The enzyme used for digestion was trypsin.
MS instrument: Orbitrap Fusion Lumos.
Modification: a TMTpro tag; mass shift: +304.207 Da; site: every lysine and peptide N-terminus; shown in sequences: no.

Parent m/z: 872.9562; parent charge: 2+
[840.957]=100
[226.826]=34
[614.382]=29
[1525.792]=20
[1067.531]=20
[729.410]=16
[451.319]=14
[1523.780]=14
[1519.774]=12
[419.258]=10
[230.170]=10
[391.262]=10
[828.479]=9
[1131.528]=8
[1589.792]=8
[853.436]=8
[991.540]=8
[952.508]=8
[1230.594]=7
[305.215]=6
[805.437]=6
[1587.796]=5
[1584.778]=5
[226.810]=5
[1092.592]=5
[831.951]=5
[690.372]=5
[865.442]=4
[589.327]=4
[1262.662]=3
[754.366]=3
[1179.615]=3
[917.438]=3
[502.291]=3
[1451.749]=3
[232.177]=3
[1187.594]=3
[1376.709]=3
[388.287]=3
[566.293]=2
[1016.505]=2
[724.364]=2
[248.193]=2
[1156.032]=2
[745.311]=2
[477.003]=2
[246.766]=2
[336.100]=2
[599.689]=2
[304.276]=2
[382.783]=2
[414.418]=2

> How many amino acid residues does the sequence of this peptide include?
9 residues.

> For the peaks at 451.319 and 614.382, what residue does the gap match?
Delta = 163.063; match: tyrosine (Y) (residue mass 163.063).

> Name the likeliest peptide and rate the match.
1. NM(+15.99)STYVDYK [99%]

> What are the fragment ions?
{"305.215": "whole tag", "391.262": "a1+", "419.258": "b1+", "451.319": "y1+", "502.291": "b2-CH4SO+", "566.293": "b2+", "589.327": "b3-CH4SO+", "614.382": "y2+", "690.372": "b4-CH4SO+", "729.410": "y3+", "754.366": "b4+", "828.479": "y4+", "840.957": "p-CH4SO++", "853.436": "b5-CH4SO+", "917.438": "b5+", "952.508": "b6-CH4SO+", "991.540": "y5+", "1016.505": "b6+", "1067.531": "b7-CH4SO+", "1092.592": "y6+", "1131.528": "b7+", "1179.615": "y7+", "1230.594": "b8-CH4SO+", "1262.662": "y8-CH4SO+"}

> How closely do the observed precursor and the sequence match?
Calc. m/z 872.9572, error -1.2 ppm.

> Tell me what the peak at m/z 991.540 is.
It is y5+ at m/z 991.540: the last 5 residues (YVDYK), charge 1+.